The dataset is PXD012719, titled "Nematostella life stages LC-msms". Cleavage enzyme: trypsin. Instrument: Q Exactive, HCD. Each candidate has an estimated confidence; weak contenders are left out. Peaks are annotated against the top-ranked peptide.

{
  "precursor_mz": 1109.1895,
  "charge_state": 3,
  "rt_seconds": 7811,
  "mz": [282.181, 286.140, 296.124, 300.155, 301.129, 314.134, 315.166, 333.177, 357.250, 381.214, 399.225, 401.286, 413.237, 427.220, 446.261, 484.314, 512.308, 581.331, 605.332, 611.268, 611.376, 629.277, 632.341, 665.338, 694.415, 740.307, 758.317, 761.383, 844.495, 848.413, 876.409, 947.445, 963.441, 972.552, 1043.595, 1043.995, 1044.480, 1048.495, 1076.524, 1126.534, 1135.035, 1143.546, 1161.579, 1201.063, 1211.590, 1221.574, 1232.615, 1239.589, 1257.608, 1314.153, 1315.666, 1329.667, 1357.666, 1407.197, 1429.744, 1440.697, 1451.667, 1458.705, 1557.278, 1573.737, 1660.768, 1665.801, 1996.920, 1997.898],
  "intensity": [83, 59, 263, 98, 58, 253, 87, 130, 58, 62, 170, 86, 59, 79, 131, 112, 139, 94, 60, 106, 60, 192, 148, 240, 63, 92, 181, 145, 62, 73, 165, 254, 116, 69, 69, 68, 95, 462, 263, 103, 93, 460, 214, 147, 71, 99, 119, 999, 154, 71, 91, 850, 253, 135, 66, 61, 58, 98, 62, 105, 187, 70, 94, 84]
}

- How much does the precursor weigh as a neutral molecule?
  Subtract 1.00728 from the m/z and multiply the result by 3: 3324.547 Da.

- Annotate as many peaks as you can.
  333.18 y3+ +EGK; 446.26 y4+ +L; 632.34 y5+ +W; 761.38 y6+ +E; 876.41 y7+ +D; 947.45 y8+ +A; 1048.50 y9+ +T; 1161.58 y10+ +L; 1232.62 y11+ +A; 1329.67 y12+ +P; 665.34 y12++; 1458.71 y13+ +E; 1573.74 y14+ +D; 1660.77 y15+ +S; 1044.00 y19++; 605.33 b5+; 848.41 b7+ +QD; 963.44 b8+ +D; 1076.52 b9+ +L; 1239.59 b10+ +Y; 1451.67 b12+ +PD; 1665.80 b14+ +TL; 315.17 y3-H2O+; 1440.70 y13-H2O+; 1221.57 b10-H2O+; 1211.59 a10+; 282.18 internal PAL; 296.12 internal PDT-H2O; 300.16 internal LEG; 314.13 internal PDT; 427.22 internal PDTL; 629.28 internal PDTLSD

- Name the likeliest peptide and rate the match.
  KSELFQDDLYPDTLSDEPALTADEWLEGK
Confidence in the match: 99%

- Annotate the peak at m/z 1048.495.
  The ion observed at m/z 1048.495 is y9+. It represents the last 9 residues (TADEWLEGK), charge 1+.

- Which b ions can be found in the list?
  b5, b7, b8, b9, b10, b12 and b14.